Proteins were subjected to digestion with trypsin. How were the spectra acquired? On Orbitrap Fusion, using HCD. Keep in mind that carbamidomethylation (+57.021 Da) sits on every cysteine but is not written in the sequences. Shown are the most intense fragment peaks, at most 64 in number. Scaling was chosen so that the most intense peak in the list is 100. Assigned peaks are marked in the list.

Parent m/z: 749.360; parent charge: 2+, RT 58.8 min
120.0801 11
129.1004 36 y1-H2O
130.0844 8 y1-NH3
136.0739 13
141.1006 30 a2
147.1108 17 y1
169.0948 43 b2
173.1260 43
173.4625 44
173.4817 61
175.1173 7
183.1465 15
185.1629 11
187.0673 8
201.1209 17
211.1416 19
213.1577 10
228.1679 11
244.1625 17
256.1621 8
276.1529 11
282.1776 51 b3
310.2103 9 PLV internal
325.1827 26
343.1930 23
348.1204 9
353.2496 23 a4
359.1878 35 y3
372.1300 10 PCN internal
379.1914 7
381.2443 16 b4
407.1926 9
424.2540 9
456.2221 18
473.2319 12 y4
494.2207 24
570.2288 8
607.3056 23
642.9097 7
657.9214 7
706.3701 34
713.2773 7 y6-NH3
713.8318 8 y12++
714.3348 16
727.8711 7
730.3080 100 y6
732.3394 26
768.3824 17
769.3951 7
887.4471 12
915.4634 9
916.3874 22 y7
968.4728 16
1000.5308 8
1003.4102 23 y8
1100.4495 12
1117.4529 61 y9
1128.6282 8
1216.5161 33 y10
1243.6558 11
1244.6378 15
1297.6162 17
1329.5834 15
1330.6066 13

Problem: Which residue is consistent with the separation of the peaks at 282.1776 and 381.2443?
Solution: With a residue mass of 99.0684, valine (V) matches the gap of 99.0667.

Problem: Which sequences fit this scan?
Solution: APLVNSWPCNPDK
Estimated confidence: almost certain, 99%

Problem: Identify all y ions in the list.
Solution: y1, y3, y4, y6, y7, y8, y9, y10 and y12.

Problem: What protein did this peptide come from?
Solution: phosphoenolpyruvate carboxykinase (GTP) (ROHU_020910, A0A498N0Y6), residues 142 to 154.

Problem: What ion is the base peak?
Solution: The peak at m/z 730.3080 belongs to y6, i.e. the last 6 residues (PCNPDK), charge 1+.